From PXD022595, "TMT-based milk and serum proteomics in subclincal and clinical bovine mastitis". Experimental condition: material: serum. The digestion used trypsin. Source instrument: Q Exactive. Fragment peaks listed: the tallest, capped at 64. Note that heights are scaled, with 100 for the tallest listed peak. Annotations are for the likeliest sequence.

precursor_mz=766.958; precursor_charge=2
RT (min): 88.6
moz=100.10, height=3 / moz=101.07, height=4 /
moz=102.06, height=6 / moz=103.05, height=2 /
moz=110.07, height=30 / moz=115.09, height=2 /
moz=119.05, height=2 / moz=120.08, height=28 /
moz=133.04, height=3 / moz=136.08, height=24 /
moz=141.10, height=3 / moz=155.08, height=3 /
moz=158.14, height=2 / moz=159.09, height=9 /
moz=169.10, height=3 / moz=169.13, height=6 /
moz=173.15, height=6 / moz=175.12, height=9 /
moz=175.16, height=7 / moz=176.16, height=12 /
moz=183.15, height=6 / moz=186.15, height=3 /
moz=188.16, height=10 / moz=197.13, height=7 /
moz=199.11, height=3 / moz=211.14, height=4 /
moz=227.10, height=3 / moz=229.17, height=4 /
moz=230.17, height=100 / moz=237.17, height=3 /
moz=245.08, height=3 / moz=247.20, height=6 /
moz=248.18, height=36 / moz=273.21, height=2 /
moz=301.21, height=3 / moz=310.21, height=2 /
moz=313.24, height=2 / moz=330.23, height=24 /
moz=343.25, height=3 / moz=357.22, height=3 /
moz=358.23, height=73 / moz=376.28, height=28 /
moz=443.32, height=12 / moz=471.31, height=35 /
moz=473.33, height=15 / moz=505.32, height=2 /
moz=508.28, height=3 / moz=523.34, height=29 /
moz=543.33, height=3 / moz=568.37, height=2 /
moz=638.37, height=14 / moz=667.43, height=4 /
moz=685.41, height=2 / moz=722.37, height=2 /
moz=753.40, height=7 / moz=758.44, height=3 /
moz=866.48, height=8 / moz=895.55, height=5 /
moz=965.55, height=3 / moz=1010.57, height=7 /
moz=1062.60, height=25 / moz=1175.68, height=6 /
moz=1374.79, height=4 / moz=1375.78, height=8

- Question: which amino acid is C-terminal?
  Lysine, i.e. K.

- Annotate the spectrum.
  101.07,Q immonium
120.08,F immonium
169.13,int(PV-CO)
183.15,int(LP-CO)
197.13,int(PV)
211.14,int(LP)
230.17,tag ion
310.21,int(LPV)
330.23,a1
358.23,b1
376.28,y1
443.32,a2
471.31,b2
523.34,y2
568.37,b3
638.37,y3
667.43,b4
753.40,y4
758.44,prec-NH3²⁺
866.48,y5
895.55,b6
965.55,y6
1010.57,b7
1062.60,y7
1175.68,y8

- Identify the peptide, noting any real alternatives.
  (+229.16)-QLPVLDDFK(+229.16)
ID confidence: 99%

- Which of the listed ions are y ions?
  y1, y2, y3, y4, y5, y6, y7 and y8.

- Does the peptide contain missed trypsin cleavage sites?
  Zero.

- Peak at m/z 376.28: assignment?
  The ion y1 gives the peak at m/z 376.28; it corresponds to the last residue (K), charge 1+.